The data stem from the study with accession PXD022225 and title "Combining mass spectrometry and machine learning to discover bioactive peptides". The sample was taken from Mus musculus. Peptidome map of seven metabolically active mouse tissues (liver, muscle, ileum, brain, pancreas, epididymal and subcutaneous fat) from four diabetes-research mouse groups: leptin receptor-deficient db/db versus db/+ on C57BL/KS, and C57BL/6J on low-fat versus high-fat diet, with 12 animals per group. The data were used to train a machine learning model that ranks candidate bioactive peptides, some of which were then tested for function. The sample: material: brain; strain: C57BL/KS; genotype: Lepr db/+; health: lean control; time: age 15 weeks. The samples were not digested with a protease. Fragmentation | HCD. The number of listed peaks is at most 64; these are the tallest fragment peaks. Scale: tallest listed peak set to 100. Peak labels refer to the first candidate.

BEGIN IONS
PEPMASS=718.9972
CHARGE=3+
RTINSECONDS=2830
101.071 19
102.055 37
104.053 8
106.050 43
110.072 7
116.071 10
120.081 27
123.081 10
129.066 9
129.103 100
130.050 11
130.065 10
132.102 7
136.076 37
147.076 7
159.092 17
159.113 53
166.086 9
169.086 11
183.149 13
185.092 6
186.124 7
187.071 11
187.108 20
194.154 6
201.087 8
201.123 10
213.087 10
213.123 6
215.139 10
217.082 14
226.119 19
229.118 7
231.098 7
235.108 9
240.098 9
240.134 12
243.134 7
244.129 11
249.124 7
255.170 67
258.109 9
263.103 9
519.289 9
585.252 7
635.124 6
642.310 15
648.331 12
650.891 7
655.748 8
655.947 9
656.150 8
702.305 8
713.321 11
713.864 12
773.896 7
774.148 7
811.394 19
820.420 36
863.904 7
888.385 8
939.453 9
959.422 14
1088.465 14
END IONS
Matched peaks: 106.05 is y1 | 519.29 is y4 | 648.33 is y5 | 811.39 is y6 | 939.45 is y7 | 642.31 is y15+++ | 702.31 is b6 | 888.39 is b7 | 959.42 is b8 | 1088.47 is b9 | 713.32 is p-NH3+++ | 101.07 is Imm-Q | 102.06 is Imm-E | 136.08 is Imm-Y | 159.09 is Imm-W
Putative peptide: DDDRVTWAEQQYEKERS (almost certain, 99%)
Modified residues: none
Formula: C90H135N27O35
Calculated mass: 2153.9614 Da
Error: +3.9 ppm
Matched intensity: 28%
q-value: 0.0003
Neutral mass: 2153.970 Da